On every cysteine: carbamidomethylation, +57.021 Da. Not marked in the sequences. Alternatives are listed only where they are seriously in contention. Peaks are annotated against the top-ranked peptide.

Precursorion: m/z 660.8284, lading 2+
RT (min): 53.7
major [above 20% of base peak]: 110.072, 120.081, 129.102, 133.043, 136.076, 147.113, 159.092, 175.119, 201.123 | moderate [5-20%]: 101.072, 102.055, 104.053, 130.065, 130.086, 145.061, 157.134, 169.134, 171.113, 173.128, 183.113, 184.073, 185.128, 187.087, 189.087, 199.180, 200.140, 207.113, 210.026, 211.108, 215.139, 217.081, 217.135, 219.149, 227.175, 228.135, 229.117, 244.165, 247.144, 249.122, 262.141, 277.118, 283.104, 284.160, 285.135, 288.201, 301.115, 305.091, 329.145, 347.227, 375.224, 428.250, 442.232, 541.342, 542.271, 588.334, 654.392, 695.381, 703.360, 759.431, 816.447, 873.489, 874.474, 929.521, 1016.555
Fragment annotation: 147.11 y1 +K, 262.14 y2 +D, 375.22 y3 +I, 588.33 y5 +NV, 703.36 y6 +D, 816.45 y7 +L, 929.52 y8 +L, 1016.56 y9 +S, 145.06 b2 +SG, 305.09 b3 +C, 129.10 y1-H2O, 130.09 y1-NH3, 133.04 imm. C(cam)
Best hit: SGCSLLDNVIDK
Confidence in the match: almost certain
Modified residues: only the fixed ones
Chemical formula: C54H93N15O21S
Precursor mass error: +2.4 ppm
Intensity explained: 24%
Bonds covered: 9 of 11
Organism: Ovis aries
Order not fixed by the main ion series: S1-G2, N8-V9

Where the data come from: The material is from Ovis aries. Conditions of this sample: strain: hair sheep. The enzyme used for digestion was trypsin. Instrument: Q Exactive Plus.